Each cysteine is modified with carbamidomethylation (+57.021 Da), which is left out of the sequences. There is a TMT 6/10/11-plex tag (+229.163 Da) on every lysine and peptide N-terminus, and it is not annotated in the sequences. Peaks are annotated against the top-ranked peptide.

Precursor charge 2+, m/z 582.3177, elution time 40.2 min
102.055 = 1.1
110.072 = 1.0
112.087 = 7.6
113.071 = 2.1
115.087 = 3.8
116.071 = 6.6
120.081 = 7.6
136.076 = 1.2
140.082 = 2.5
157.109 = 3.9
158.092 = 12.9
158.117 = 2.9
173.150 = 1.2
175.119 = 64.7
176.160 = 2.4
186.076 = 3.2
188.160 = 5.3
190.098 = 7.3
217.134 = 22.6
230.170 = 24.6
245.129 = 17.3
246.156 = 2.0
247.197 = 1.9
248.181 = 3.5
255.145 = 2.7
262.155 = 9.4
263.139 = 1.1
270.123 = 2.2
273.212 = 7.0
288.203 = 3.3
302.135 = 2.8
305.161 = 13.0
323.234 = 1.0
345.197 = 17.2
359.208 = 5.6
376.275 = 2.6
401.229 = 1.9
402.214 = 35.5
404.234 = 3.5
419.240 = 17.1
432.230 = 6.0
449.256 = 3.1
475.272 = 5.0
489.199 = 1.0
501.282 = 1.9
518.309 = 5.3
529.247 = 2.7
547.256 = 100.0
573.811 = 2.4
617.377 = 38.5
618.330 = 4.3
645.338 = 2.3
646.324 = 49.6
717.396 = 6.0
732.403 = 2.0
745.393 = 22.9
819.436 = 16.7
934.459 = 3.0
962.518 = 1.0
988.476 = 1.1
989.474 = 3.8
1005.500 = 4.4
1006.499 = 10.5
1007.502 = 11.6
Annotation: 112.087 (immonium R-NH3); 120.081 (immonium F); 157.109 (y_1-H2O); 158.092 (y_1-NH3); 175.119 (y_1); 217.134 (internal-PF-CO); 230.170 (cleaved tag); 245.129 (internal-PF); 302.135 (internal-SDV); 305.161 (y_2-NH3); 345.197 (b_1); 401.229 (y_3-H2O); 402.214 (y_3-NH3); 404.234 (a_2); 419.240 (y_3); 432.230 (b_2); 501.282 (y_4-NH3); 518.309 (y_4); 529.247 (b_3-H2O); 547.256 (b_3); 617.377 (y_5); 618.330 (a_4); 646.324 (b_4); 717.396 (a_5); 732.403 (y_6); 745.393 (b_5); 819.436 (y_7)
Rank 1: DSDVVPFR (99%)
Formula: C49[13C]4H83N12[15N]O16 | Theoretical neutral mass: 1162.6185 Da | Mass error: +2.0 ppm | Matched intensity: 79% | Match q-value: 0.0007 | Protein match: SH3 and multiple ankyrin repeat domains protein 3 (Shank3, Q4ACU6) | Location: 340-347 | Taxon: Mus musculus | Precursor neutral mass: 1162.621 Da | Order not shown by the fragments: P6-F7

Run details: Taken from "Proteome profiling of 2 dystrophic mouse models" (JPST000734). The sample was taken from Mus musculus. The sample: strain: C57BL/6 background; material: tibialis anterior muscle; health: mixed: healthy and Duchenne muscular dystrophy models; time: 16 weeks of age; multiplexed genotypes: wild type, mdx, mdx52 (3 mice each); fraction: IEF fraction 21. The peptides result from digestion with trypsin. Data were collected with HCD fragmentation on Q Exactive.